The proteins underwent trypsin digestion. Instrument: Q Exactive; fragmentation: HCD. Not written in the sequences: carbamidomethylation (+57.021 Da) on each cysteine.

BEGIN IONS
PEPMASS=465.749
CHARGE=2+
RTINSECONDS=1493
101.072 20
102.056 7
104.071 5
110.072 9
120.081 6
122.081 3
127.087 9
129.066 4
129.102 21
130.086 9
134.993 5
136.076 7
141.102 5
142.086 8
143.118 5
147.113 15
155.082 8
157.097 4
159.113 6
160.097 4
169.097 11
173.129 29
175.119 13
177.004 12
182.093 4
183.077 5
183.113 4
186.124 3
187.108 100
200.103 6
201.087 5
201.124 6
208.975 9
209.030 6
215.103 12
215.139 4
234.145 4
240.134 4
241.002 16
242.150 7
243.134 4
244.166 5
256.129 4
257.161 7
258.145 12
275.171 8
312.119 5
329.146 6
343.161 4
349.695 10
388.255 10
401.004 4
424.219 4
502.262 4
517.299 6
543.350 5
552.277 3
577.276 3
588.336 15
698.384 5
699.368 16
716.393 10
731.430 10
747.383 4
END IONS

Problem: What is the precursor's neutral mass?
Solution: 929.483 Da, obtained as 2 × (m/z − 1.00728).

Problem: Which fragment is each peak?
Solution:
147.113 y1
275.171 y2
388.255 y3
517.299 y4
588.336 y5
716.393 y6
215.103 b2
343.161 b3
129.102 y1-18
130.086 y1-17
257.161 y2-18
258.145 y2-17
698.384 y6-18
699.368 y6-17
349.695 y6-18^2
187.108 a2
183.077 int AE-18
200.103 int QA
201.087 int AE
215.139 int EL-28
242.150 int LQ
243.134 int EL
329.146 int QAE
101.072 immonium Q
102.056 immonium E

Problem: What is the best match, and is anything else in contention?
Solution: DVQAELQK [0.99]

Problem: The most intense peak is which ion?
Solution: The signal at m/z 187.108 is annotated a2: the first 2 residues (DV), charge 1+, minus CO.